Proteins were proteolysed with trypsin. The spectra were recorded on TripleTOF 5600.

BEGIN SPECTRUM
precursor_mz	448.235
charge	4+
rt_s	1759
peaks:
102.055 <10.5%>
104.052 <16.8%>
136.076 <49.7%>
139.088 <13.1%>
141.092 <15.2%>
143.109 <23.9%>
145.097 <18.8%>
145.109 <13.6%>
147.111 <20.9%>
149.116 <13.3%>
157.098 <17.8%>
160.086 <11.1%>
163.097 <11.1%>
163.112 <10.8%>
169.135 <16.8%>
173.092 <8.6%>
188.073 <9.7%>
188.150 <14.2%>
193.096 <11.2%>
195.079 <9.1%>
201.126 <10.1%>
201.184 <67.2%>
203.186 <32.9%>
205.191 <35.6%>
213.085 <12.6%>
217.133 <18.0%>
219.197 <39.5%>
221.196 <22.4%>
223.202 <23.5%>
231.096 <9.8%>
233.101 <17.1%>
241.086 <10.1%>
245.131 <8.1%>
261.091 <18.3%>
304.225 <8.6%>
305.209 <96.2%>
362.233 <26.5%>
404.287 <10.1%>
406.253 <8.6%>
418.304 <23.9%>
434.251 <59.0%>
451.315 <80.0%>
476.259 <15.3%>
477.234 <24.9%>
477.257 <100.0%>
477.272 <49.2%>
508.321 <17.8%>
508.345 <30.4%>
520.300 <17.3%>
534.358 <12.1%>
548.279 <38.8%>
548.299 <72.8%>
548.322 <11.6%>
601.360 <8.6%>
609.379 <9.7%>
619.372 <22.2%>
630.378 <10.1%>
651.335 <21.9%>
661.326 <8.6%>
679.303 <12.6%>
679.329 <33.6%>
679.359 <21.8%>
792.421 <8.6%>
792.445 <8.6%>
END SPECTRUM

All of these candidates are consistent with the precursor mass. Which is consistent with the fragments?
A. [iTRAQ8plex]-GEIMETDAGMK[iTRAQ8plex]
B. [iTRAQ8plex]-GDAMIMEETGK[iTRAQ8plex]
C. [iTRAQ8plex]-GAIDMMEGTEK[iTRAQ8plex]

Answer: B, [iTRAQ8plex]-GDAMIMEETGK[iTRAQ8plex].

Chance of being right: 0.99
Fragment annotation: 451.32 = y1; 508.35 = y2; 609.38 = y3; 362.23 = b1; 477.26 = b2; 548.30 = b3; 679.33 = b4; 792.42 = b5; 661.33 = b4-H2O; 520.30 = a3; 102.06 = Imm-E; 104.05 = Imm-M; 305.21 = cleaved tag